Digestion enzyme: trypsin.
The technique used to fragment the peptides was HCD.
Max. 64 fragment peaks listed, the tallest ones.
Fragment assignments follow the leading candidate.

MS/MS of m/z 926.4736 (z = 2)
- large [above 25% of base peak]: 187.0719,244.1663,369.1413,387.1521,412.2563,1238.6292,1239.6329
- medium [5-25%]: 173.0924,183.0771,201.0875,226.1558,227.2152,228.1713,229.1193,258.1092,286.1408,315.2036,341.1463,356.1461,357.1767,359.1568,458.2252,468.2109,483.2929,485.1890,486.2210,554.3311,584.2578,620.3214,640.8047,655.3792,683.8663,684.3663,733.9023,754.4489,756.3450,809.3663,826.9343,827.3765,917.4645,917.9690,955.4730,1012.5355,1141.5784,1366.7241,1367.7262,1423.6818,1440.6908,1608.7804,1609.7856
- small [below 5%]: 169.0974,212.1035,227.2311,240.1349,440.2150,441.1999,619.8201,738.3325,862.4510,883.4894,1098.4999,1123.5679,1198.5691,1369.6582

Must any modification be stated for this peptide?
None to report.

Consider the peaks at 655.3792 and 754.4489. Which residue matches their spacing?
A residue mass of 99.0684, that of valine (V), matches the observed gap of 99.0697.

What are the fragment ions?
1239.6329 is y12 isotope, 1238.6292 is y12, 244.1663 is y2, 412.2563 is y4, 387.1521 is b4, 187.0719 is internal GE, 369.1413 is b4-H2O, 228.1713 is internal VK, 1367.7262 is y13 isotope, 1366.7241 is y13, 483.2929 is y5, 486.2210 is b5, 226.1558 is y2-H2O, 286.1408 is internal GEV, 1440.6908 is b14, 258.1092 is b3, 683.8663 is y13++, 458.2252 is a5, 468.2109 is b5-H2O, 1609.7856 is b16 isotope, 655.3792 is y7, 357.1767 is internal AGEV, 485.1890 is internal PEEE, 183.0771 is b2-H2O, 917.4645 is precursor-H2O++, 640.8047 is b12-H2O++, 554.3311 is y6, 315.2036 is y3, 201.0875 is b2, 356.1461 is internal PEE, 359.1568 is a4, 229.1193 is internal EV, 173.0924 is a2, 754.4489 is y8, 620.3214 is y12++ isotope, 584.2578 is internal PEEEV, 1141.5784 is y11, 1012.5355 is y10, 1608.7804 is b16, 619.8201 is y12++, 1098.4999 is b10, 883.4894 is y9, 240.1349 is internal AAP, 1369.6582 is b13, 1123.5679 is y11-H2O, 169.0974 is internal AP

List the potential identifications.
EAGEVKPEEEVTAAPAPK (prob. 99%)

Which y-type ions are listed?
y2, y3, y4, y5, y6, y7, y8, y9, y10, y11, y12 and y13.

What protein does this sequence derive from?
Coatomer subunit beta (copb1, Q66HV4), residues 496 to 513.

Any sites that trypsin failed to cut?
No missed sites.

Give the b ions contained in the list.
b2, b3, b4, b5, b10, b13, b14 and b16.